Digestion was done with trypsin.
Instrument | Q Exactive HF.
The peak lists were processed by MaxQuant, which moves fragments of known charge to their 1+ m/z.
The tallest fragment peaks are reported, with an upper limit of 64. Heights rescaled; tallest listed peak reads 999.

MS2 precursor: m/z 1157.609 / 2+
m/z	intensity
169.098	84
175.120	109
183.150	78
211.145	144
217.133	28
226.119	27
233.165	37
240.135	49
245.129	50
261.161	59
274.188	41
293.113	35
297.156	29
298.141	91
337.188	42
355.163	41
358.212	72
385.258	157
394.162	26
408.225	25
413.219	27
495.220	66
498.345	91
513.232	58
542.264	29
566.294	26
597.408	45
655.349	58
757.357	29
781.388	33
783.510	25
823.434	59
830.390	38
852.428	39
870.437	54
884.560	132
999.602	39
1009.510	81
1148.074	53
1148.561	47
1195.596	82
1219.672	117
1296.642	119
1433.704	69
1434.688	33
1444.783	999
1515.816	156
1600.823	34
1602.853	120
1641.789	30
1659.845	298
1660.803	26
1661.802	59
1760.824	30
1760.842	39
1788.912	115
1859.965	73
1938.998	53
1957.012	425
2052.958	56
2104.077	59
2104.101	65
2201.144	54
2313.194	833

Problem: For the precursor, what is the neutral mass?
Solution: 2313.203 Da, where the mass equals 2 times (m/z − 1.00728).

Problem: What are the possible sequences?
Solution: {"LPFPAEGSAPQGYDTSVVLPLR": 0.99}

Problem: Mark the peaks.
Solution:
ion	m/z
int PA	169.098
y(1)+	175.120
a(2)+	183.150
b(2)+	211.145
int PF-CO	217.133
int PQ	226.119
int PF	245.129
int APQ	297.156
int PAE	298.141
int PAEG	355.163
b(3)+	358.212
y(3)+	385.258
int PFPA	413.219
y(4)+	498.345
int PAEGSA	513.232
int PFPAE	542.264
y(5)+	597.408
b(6)+	655.349
b(8)-H2O+	781.388
y(7)+	783.510
b(9)-H2O+	852.428
b(9)+	870.437
y(8)+	884.560
y(11)+	1219.672
y(13)+	1444.783
y(14)+	1515.816
y(15)+	1602.853
y(17)+	1788.912
y(18)+	1859.965
y(19)-H2O+	1938.998
y(19)+	1957.012
y(20)+	2104.077
y(21)+	2201.144

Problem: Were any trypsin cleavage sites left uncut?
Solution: Zero missed sites.

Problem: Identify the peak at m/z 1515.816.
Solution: The peak at m/z 1515.816 belongs to y(14)+, i.e. the last 14 residues (APQGYDTSVVLPLR), charge 1+.